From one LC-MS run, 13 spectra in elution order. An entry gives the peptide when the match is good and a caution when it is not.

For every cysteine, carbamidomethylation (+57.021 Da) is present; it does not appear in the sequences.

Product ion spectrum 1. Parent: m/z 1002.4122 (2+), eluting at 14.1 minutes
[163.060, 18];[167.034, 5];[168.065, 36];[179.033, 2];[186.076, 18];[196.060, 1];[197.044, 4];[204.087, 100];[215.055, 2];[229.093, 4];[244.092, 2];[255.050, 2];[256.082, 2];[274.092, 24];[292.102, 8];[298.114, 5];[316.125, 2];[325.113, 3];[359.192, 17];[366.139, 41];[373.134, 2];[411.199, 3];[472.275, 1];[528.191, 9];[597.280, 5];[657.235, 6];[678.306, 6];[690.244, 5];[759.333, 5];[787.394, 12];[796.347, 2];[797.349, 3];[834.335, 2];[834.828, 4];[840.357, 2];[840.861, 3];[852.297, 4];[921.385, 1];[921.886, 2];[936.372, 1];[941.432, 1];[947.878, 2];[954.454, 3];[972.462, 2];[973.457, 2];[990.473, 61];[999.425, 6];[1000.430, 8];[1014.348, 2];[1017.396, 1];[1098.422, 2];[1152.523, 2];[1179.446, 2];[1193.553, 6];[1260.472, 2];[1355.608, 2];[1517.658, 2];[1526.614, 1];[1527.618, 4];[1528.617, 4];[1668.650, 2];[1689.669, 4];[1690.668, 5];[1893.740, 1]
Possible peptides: {"NNSIPDK with an N-glycan of about 1216 Da, composition not settled": "probable"}
Fragment matches: 168.065 ox HexNAc-2H2O, 186.076 ox HexNAc-H2O, 204.087 ox HexNAc, 229.093 b2, 298.114 b3-H2O, 316.125 b3, 359.192 y3, 366.139 ox HexHexNAc, 411.199 b4-H2O, 472.275 y4, 528.191 ox Hex2HexNAc, 597.280 Y2++, 678.306 Y3++, 759.333 Y4++, 787.394 Y0, 840.357 Y5++, 840.861 Y5++ iso1, 990.473 Y1, 1193.553 Y2, 1355.608 Y3, 1517.658 Y4

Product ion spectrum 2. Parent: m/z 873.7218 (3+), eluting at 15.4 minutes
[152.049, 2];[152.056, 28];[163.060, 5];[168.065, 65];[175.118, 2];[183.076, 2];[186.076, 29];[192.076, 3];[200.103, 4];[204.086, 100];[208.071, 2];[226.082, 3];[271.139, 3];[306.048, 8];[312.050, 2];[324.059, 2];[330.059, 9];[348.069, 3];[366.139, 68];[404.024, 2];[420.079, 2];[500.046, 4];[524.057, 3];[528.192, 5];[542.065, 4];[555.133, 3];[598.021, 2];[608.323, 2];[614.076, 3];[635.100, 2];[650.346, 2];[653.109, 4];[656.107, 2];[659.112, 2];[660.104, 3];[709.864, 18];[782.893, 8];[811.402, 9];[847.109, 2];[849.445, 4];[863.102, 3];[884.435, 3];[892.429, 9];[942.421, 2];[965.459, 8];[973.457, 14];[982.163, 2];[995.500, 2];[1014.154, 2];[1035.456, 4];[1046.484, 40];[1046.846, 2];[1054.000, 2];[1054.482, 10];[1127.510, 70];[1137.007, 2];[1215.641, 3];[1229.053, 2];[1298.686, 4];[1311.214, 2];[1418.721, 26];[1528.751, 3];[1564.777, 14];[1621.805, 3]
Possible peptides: {"AQAALDKAN[Glycan:HexNAc3Hex4Fuc1]ASR": "probable"}
Modifications: an N-glycan of composition HexNAc3Hex4Fuc1 on N9
Monoisotopic mass: 2618.1441 Da
Precursor error: -0.2 ppm
Fragment matches: 168.065 ox HexNAc-2H2O, 175.118 y1, 183.076 b2-NH3, 186.076 ox HexNAc-H2O, 200.103 b2, 204.086 ox HexNAc, 271.139 b3, 366.139 ox HexHexNAc, 528.192 ox Hex2HexNAc, 608.323 Y0++, 709.864 Y1++, 782.893 Y1+Fuc++, 811.402 Y2++, 884.435 Y2+Fuc++, 892.429 Y3++, 973.457 Y4++, 1054.482 Y5++, 1215.641 Y0, 1418.721 Y1, 1564.777 Y1+Fuc, 1621.805 Y2

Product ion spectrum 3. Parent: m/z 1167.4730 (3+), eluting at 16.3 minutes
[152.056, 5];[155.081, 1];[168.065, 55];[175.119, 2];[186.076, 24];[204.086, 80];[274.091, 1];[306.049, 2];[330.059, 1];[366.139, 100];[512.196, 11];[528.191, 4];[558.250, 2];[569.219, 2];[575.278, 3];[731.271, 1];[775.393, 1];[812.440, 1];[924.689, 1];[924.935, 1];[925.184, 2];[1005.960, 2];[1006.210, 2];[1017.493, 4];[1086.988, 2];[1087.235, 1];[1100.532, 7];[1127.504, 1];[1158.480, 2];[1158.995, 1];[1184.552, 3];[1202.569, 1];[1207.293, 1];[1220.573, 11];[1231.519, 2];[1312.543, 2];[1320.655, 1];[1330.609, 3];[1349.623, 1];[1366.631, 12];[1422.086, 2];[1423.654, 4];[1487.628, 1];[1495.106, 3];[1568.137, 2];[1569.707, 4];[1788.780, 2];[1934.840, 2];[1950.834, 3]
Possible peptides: {"NQSLPSSER, glycosylated (about 2483 Da of glycan, composition uncertain)": "probable"}
Fragment matches: 168.065 ox HexNAc-2H2O, 175.119 y1, 186.076 ox HexNAc-H2O, 204.086 ox HexNAc, 366.139 ox HexHexNAc, 512.196 ox HexHexNAcFuc, 528.191 ox Hex2HexNAc, 558.250 y5-NH3, 575.278 y5, 775.393 y7, 1017.493 Y0, 1220.573 Y1, 1366.631 Y1+Fuc, 1423.654 Y2, 1569.707 Y2+Fuc

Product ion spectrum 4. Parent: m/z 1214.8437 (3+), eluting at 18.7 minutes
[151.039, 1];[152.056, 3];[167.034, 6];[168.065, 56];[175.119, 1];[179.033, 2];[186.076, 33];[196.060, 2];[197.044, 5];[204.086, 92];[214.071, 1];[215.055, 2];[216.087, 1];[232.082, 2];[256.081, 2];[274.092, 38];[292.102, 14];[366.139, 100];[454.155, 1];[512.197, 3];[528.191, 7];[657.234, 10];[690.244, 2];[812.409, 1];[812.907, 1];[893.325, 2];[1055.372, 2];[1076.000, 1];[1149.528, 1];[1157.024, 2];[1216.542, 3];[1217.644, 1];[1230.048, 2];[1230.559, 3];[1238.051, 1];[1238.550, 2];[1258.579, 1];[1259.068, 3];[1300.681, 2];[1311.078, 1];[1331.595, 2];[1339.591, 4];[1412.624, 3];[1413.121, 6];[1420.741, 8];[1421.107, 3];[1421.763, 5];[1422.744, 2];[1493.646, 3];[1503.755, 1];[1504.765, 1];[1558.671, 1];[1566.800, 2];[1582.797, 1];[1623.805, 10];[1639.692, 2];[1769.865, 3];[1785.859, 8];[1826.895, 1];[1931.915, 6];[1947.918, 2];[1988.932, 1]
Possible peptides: no confident match

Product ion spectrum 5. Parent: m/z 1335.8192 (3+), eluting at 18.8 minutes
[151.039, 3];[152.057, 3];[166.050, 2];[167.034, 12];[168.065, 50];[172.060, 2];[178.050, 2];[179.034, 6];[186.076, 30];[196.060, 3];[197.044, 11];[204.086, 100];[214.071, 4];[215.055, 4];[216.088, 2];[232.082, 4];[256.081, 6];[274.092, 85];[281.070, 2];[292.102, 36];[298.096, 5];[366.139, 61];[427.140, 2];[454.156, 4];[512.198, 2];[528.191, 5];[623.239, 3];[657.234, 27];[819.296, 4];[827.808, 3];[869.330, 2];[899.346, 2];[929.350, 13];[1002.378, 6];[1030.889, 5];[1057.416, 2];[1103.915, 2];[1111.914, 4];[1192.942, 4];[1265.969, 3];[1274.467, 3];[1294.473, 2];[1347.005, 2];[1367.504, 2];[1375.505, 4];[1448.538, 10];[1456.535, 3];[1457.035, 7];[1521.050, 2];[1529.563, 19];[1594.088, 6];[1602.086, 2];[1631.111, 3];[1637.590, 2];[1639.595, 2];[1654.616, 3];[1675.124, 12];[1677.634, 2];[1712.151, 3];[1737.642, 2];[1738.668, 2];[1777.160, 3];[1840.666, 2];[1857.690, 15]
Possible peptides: {"CHEGN[Glycan:HexNAc4Hex5Fuc1NeuAc2]GTFECGACR": "probable"}
Modifications: an N-glycan of composition HexNAc4Hex5Fuc1NeuAc2 on N5
Monoisotopic mass: 4004.4386 Da
Precursor error: -0.7 ppm
Fragment matches: 168.065 ox HexNAc-2H2O, 186.076 ox HexNAc-H2O, 204.086 ox HexNAc, 214.071 b3++, 274.092 ox NeuAc-H2O, 292.102 ox NeuAc, 298.096 b2, 366.139 ox HexHexNAc, 427.140 b3, 512.198 ox HexHexNAcFuc, 528.191 ox Hex2HexNAc, 623.239 y5, 657.234 ox HexHexNAcNeuAc, 827.808 Y0++, 899.346 y7, 929.350 Y1++, 1002.378 Y1+Fuc++, 1030.889 Y2++, 1057.416 y9, 1103.915 Y2+Fuc++, 1111.914 Y3++, 1192.942 Y4++, 1654.616 Y0, 1857.690 Y1

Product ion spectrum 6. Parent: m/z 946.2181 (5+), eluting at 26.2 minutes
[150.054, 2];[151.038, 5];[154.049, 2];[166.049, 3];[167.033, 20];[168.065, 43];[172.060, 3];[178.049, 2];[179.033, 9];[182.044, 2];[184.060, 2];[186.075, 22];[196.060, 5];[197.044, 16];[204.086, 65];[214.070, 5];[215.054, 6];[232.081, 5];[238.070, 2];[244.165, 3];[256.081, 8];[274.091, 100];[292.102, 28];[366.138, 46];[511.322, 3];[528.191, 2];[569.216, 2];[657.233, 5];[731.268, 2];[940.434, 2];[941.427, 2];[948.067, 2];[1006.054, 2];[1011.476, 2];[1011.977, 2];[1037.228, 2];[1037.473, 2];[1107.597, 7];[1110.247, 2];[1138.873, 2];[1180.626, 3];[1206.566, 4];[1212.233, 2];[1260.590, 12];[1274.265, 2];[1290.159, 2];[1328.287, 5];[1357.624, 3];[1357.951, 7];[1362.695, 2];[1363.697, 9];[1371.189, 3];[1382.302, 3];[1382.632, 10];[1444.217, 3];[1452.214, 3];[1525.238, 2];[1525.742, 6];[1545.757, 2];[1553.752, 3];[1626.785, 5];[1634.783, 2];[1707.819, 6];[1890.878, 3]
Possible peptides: not identified

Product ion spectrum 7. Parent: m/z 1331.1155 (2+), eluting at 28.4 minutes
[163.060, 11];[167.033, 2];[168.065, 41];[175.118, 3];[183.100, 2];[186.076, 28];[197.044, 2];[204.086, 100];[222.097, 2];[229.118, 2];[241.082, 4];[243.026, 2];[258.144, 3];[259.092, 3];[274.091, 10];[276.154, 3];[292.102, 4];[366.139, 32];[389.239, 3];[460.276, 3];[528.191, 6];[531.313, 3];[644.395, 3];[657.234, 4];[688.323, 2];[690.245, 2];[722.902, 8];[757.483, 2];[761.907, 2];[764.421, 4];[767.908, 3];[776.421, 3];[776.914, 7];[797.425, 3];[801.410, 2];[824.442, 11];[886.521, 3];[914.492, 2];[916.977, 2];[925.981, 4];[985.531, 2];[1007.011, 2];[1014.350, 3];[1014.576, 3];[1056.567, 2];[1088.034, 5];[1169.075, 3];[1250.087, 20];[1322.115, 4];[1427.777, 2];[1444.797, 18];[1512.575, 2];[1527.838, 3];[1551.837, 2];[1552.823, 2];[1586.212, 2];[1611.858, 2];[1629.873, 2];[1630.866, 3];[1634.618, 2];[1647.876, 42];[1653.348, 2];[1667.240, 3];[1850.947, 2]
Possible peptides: {"NSTKQEILAALEK, glycosylated (about 1216 Da of glycan, composition uncertain)": "probable"}
Fragment matches: 168.065 ox HexNAc-2H2O, 186.076 ox HexNAc-H2O, 204.086 ox HexNAc, 258.144 y2-H2O, 276.154 y2, 366.139 ox HexHexNAc, 389.239 y3, 460.276 y4, 528.191 ox Hex2HexNAc, 531.313 y5, 644.395 y6, 688.323 b6, 722.902 Y0++, 757.483 y7, 801.410 b7, 824.442 Y1++, 886.521 y8, 914.492 b8, 925.981 Y2++, 985.531 b9, 1007.011 Y3++, 1014.576 y9, 1056.567 b10, 1088.034 Y4++, 1444.797 Y0, 1647.876 Y1, 1850.947 Y2

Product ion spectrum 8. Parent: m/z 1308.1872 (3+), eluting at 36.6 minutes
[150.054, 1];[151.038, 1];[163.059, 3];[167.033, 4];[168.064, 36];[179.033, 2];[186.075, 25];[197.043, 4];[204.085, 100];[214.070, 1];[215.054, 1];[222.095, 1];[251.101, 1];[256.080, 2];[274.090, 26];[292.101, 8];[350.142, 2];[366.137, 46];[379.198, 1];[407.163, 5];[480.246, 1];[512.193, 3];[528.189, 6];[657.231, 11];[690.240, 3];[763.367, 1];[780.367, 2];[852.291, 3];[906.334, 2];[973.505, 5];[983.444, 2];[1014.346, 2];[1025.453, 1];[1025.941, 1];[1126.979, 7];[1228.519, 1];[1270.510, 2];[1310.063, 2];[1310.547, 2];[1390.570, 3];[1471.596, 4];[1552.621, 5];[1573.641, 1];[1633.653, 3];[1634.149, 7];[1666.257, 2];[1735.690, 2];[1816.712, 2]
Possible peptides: no confident match

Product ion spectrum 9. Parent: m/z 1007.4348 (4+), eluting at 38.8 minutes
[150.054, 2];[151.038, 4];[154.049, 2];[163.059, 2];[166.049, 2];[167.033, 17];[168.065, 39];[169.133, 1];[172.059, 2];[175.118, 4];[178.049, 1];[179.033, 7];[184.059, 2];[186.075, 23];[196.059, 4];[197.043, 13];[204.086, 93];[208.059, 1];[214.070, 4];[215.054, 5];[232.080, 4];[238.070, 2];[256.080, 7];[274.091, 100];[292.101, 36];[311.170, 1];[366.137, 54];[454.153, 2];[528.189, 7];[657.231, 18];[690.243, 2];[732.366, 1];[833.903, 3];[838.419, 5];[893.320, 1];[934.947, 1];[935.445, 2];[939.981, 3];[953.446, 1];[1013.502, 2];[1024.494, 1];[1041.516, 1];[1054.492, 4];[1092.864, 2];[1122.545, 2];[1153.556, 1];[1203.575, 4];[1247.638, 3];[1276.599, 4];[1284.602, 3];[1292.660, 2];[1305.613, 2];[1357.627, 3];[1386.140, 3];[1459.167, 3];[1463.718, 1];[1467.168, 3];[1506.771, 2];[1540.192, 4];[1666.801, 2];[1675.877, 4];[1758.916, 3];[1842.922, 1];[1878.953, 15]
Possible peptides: {"VLPVN[Glycan:HexNAc4Hex5Fuc1NeuAc2]VTDYCQLVR": "probable"}
Modifications: an N-glycan of composition HexNAc4Hex5Fuc1NeuAc2 on N5
Monoisotopic mass: 4025.7067 Da
Precursor error: +0.8 ppm
Fragment matches: 168.065 ox HexNAc-2H2O, 175.118 y1, 186.075 ox HexNAc-H2O, 204.086 ox HexNAc, 274.091 ox NeuAc-H2O, 292.101 ox NeuAc, 311.170 int PVN, 366.137 ox HexHexNAc, 528.189 ox Hex2HexNAc, 657.231 ox HexHexNAcNeuAc, 732.366 y12++, 838.419 y6, 939.981 Y1++, 953.446 y7, 1041.516 Y2++, 1054.492 y8, 1122.545 Y3++, 1153.556 y9, 1203.575 Y4++, 1284.602 Y5++, 1463.718 y12, 1675.877 Y0, 1878.953 Y1

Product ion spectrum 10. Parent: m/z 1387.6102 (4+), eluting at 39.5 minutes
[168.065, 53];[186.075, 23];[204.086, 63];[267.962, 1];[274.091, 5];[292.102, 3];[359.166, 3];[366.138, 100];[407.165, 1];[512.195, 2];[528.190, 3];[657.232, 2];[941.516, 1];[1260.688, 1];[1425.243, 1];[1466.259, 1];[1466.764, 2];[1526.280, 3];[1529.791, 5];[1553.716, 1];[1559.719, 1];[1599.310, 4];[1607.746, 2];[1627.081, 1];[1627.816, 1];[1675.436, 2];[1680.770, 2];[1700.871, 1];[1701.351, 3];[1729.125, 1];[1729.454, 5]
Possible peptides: unknown

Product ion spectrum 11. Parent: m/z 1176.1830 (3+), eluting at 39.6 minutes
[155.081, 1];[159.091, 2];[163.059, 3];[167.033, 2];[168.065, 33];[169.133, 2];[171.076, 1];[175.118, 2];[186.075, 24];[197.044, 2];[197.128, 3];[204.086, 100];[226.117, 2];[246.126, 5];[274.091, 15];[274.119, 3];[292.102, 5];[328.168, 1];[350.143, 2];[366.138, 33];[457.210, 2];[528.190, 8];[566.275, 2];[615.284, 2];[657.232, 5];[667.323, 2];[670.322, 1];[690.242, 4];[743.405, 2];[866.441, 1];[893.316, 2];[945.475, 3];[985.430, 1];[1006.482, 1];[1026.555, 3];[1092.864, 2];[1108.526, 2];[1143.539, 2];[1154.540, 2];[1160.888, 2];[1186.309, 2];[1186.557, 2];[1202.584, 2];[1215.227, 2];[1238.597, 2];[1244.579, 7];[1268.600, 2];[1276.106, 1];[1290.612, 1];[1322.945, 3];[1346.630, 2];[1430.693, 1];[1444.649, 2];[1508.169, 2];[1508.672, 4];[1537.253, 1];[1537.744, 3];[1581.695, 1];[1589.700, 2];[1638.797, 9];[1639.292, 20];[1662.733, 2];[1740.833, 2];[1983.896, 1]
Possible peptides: no confident match

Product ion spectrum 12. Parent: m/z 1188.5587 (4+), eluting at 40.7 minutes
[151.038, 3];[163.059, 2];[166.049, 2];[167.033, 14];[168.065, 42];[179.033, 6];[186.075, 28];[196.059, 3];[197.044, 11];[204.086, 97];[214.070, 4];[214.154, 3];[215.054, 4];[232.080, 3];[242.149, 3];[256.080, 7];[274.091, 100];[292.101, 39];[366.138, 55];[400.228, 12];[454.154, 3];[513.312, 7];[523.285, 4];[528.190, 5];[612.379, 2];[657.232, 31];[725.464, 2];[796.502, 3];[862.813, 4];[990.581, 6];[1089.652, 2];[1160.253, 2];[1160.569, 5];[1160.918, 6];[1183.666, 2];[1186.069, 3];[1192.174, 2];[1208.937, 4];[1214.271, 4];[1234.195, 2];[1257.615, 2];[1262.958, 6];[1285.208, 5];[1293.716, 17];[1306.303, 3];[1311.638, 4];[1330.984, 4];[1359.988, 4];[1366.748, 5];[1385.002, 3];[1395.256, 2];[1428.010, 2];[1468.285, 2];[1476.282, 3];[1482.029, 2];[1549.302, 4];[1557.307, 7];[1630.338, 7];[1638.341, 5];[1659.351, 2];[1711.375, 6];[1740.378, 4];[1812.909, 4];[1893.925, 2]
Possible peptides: {"QLINALQINNTAVGHALVLPAGR carrying about 2368 Da of N-glycan of unsettled composition": "probable"}
Fragment matches: 168.065 ox HexNAc-2H2O, 186.075 ox HexNAc-H2O, 204.086 ox HexNAc, 214.154 a2, 242.149 b2, 274.091 ox NeuAc-H2O, 292.101 ox NeuAc, 366.138 ox HexHexNAc, 400.228 y4, 513.312 y5, 523.285 b5-NH3, 528.190 ox Hex2HexNAc, 612.379 y6, 657.232 ox HexHexNAcNeuAc, 725.464 y7, 796.502 y8, 862.813 Y1+++, 990.581 y10, 1089.652 y11, 1192.174 Y0++, 1293.716 Y1++, 1366.748 Y1+Fuc++, 1395.256 Y2++, 1468.285 Y2+Fuc++, 1476.282 Y3++, 1557.307 Y4++, 1638.341 Y5++

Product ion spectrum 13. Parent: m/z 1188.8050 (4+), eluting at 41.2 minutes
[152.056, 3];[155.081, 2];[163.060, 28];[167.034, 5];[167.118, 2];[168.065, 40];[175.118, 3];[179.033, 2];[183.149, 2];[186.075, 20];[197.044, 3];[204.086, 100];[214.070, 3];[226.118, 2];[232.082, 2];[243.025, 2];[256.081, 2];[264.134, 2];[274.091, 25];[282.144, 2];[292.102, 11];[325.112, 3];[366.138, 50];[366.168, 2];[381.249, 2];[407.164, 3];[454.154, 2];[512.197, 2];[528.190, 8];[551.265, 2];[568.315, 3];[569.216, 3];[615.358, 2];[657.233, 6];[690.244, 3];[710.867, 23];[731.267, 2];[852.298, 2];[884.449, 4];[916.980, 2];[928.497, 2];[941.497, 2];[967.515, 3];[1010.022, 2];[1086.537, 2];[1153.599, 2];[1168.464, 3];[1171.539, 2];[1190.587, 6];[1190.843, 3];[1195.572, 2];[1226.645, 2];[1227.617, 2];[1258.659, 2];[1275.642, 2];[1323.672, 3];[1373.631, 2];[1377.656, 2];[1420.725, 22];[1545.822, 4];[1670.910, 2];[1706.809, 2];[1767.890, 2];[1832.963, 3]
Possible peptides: not identified

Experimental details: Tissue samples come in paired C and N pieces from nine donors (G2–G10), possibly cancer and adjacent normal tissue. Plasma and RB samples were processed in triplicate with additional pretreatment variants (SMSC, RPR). Digestion was done with trypsin. The spectra were recorded with HCD fragmentation.